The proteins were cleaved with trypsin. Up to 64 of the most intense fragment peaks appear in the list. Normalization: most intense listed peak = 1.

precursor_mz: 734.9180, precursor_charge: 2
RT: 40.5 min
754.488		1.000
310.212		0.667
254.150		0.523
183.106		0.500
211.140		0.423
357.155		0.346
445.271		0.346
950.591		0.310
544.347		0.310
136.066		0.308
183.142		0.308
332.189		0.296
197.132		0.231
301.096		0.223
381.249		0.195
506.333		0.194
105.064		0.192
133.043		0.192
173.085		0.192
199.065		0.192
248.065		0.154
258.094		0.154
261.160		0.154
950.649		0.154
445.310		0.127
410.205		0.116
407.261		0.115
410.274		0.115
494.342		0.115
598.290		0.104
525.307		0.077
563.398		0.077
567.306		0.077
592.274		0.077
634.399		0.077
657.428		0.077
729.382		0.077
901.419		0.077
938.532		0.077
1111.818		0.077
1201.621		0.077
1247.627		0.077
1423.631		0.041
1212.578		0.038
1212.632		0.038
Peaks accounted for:
m/z 261.160: y3 +GGK
m/z 332.189: y4 +A
m/z 445.271: y5 +I
m/z 544.347: y6 +V
m/z 657.428: y7 +I
m/z 754.488: y8 +P
m/z 950.591: y10 +PV
m/z 183.106: b2-H2O
m/z 254.150: b3-H2O
m/z 310.212: VPI internal
m/z 357.155: C(+57.02)PV internal
m/z 407.261: PVPI internal
m/z 506.333: PVPIV internal
m/z 133.043: immonium C(cam)
Peptide call: VTASC(+57.02)PVPIVIAGGK - 99%
Modified residues: carbamidomethylation on C5
Molecular formula: C65H113N17O19S
Calculated monoisotopic mass: 1467.8119 Da
Cleavages seen: 7 of 14
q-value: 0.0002
Neutral mass: 1467.821 Da
Residues whose order the peaks leave open: V1-C5, P6-V7, G13-K15